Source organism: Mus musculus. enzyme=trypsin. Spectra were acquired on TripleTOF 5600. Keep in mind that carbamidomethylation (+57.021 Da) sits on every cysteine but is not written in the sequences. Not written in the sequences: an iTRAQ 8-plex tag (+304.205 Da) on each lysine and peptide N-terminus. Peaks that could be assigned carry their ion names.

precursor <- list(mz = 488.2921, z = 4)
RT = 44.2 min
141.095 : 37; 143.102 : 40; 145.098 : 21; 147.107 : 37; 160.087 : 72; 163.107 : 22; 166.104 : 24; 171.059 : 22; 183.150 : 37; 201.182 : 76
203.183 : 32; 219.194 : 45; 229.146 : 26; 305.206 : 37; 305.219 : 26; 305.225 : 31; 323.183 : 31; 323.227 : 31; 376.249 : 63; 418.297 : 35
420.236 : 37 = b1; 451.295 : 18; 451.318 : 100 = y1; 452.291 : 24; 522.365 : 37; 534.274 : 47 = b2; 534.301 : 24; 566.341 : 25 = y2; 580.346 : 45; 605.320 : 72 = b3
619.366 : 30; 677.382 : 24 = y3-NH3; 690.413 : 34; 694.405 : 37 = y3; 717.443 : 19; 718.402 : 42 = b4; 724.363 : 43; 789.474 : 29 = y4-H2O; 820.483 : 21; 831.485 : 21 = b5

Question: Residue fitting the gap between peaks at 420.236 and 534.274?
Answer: It works out to 114.038, which fits asparagine (N) (residue mass 114.043).

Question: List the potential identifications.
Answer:
- DNALLAQLIQDK - very strong, 99%

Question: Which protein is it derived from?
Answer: Syntaxin-binding protein 1 (Stxbp1, O08599), residues 197 to 208.

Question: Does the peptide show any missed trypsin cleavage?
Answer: None.